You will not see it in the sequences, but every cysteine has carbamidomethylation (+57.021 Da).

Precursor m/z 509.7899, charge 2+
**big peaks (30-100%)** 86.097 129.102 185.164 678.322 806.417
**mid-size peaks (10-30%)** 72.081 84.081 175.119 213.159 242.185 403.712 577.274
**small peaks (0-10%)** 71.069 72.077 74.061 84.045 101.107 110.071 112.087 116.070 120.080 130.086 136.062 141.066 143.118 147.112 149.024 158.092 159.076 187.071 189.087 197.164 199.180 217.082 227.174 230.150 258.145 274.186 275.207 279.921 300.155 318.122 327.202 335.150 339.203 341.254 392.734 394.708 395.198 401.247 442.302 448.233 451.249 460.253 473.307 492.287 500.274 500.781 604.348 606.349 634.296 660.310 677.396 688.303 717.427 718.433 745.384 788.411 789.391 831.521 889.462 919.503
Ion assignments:
175.12,y1
335.15,y2
448.23,y3
577.27,y4
678.32,y5
806.42,y6
403.71,y6++
919.50,y7
460.25,y7++
213.16,b2
341.25,b3
442.30,b4
158.09,y1-NH3
318.12,y2-NH3
660.31,y5-H2O
788.41,y6-H2O
789.39,y6-NH3
394.71,y6-H2O++
395.20,y6-NH3++
451.25,y7-H2O++
185.16,a2
500.78,precursor-H2O++
230.15,internal-KT
242.19,internal-LK
72.08,immonium V
74.06,immonium T
84.05,immonium E-H2O
84.08,immonium K-NH3
86.10,immonium L/I
101.11,immonium K
112.09,immonium R-NH3
Possible sequences:
  VLKTELCR (almost certain)
Formula: C43H79N13O13S; Mass error: +1.1 ppm; Backbone bonds with an ion: 7 of 7; Neutral mass: 1017.565 Da

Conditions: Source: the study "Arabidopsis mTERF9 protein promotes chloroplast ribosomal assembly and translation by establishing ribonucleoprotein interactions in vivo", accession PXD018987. Sample: Arabidopsis thaliana. Analysis was carried out on Q Exactive.